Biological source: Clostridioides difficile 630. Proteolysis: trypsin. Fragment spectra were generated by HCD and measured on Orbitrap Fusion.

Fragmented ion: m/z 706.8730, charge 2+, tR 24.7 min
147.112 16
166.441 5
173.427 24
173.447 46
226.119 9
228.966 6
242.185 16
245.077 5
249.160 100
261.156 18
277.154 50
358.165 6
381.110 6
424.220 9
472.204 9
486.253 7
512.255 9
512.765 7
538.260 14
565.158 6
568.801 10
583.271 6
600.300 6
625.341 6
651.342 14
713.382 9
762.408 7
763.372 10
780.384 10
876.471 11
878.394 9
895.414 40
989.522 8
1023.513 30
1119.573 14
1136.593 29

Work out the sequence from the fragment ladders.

Precursor at m/z 706.8730 and 2+, hence neutral mass 1411.731 Da.

y ions: C-terminus first, starting mass water plus a proton (19.018):
y1 147.112: +128.094 = K
y2 261.156: +114.044 = N
y3 424.220: +163.064 = Y
y4 538.260: +114.040 = N
y5 651.342: +113.082 = L/I
y6 780.384: +129.042 = E
y7 895.414: +115.030 = D
y8 1023.513: +128.099 = K
y9 1136.593: +113.080 = L/I
Between the last y ion and the whole peptide (MH+): 276.15 = maybe L/I + Y; order not shown

b ladder (N-terminus first), start = proton (1.007):
b2 277.154: +276.147 = maybe L/I + Y; order not shown
b ion 762.408: +485.254 = unidentified residues
b ion 989.522: +227.114 = maybe L/I + N, or Q + V; order not shown
From the last b ion to the whole peptide (MH+ - H2O): 405.21 = unidentified residues

The steps fix [gap 276.147]LKDELNYNK, where a mass stands for residues that they leave open. Any L could be I.

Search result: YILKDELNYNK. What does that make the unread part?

YI weighs 276.147, for the gap of 276.147.
Whole peptide: calculated 1411.735 Da, measured 1411.731.

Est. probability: 0.99
Ions assigned: 249.16 [a2], 277.15 [b2], 895.41 [y7], 1023.51 [y8], 1136.59 [y9], 261.16 [y2], 147.11 [y1], 242.19 [internal LK], 538.26 [y4], 651.34 [y5], 1119.57 [y9-NH3], 568.80 [y9++], 780.38 [y6], 424.22 [y3], 472.20 [internal DELN], 512.26 [y8++], 878.39 [y7-NH3], 989.52 [b8], 486.25 [internal LKDE], 762.41 [b6], 625.34 [y10++], 245.08 [internal DE]